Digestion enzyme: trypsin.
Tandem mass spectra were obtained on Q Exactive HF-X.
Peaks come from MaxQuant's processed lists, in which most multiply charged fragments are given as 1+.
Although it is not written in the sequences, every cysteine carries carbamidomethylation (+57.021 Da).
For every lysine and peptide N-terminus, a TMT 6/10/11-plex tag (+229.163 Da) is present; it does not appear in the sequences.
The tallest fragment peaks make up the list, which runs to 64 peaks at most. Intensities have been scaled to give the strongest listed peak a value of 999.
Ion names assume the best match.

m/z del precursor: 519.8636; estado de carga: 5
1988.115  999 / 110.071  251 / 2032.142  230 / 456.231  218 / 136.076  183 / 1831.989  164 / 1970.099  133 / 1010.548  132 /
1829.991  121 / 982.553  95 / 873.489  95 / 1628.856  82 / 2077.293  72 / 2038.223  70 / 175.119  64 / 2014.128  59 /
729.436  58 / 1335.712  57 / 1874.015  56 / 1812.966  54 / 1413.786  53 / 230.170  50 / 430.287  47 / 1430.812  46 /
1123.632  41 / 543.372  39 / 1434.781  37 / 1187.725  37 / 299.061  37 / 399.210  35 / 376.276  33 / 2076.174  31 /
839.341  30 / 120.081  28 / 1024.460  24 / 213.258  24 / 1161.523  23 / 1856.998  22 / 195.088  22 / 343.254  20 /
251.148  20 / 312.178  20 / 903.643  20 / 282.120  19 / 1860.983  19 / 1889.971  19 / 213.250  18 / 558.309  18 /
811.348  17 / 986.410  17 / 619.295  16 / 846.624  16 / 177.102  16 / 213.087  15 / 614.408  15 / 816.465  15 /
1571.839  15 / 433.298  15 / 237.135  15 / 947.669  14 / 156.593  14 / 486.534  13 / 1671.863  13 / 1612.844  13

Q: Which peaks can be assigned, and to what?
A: 175.119 y1; 312.178 y2; 156.593 y2^2; 399.210 y3; 456.231 y4; 619.295 y5; 1024.460 y9; 1161.523 y10; 343.254 b1; 430.287 b2; 543.372 b3; 614.408 b4; 729.436 b5; 816.465 b6; 873.489 b7; 1010.548 b8; 1123.632 b9; 1335.712 b11; 1434.781 b12; 1571.839 b13; 1628.856 b14; 1889.971 b16; 982.553 a8; 282.120 int SGH; 110.071 imm(H); 120.081 imm(F); 136.076 imm(Y); 230.170 whole tag

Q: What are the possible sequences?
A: LSLADSGHLPDVHGFNSYGSHR - 99%

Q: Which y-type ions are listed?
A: y1, y2, y3, y4, y5, y9 and y10.